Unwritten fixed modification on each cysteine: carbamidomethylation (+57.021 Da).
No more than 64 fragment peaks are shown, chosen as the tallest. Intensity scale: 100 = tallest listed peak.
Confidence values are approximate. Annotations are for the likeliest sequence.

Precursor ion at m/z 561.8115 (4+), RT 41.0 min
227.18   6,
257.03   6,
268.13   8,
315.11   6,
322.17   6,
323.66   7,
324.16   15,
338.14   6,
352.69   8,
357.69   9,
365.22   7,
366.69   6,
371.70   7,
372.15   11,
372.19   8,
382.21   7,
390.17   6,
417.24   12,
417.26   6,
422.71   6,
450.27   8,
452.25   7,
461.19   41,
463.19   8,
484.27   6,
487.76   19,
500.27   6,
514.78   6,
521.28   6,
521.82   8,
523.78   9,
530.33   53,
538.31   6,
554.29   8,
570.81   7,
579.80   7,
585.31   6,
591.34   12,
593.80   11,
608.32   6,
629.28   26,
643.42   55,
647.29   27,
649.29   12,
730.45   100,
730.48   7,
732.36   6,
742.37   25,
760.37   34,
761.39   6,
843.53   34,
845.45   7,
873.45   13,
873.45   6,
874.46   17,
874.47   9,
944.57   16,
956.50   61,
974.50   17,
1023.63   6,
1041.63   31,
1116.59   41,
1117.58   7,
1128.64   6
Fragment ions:
| m/z | ion |
|---|---|
| 417.24 | y3+ |
| 530.33 | y4+ |
| 643.42 | y5+ |
| 730.45 | y6+ |
| 843.53 | y7+ |
| 944.57 | y8+ |
| 1041.63 | y9+ |
| 1128.64 | y10+ |
| 461.19 | b4+ |
| 647.29 | b6+ |
| 760.37 | b7+ |
| 873.45 | b8+ |
| 974.50 | b9+ |
| 487.76 | b9++ |
| 1116.59 | b11+ |
| 1023.63 | y9-H2O+ |
| 591.34 | y11-H2O++ |
| 372.15 | b3-H2O+ |
| 629.28 | b6-H2O+ |
| 742.37 | b7-H2O+ |
| 956.50 | b9-H2O+ |
Assignment: HDHAVSLLTAASPTISLLLER
Match confidence: 99%
Formula: C99H166N28O31
Theoretical neutral mass: 2243.2274 Da
Explained intensity: 66%
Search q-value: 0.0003
Stretches of unproven order: H1-A4, V5-S6, L19-R21

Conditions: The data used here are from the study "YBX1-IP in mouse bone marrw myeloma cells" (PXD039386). The specimen is from Mus musculus. Experimental condition: material: bone marrow myeloma cells; treatment: immunoprecipitation with anti-YBX1 antibody; extract: YBX1 immunoprecipitate, in-gel trypsin digest. Proteins were subjected to digestion with trypsin. The spectra come from Q Exactive HF, and fragmentation was by CID.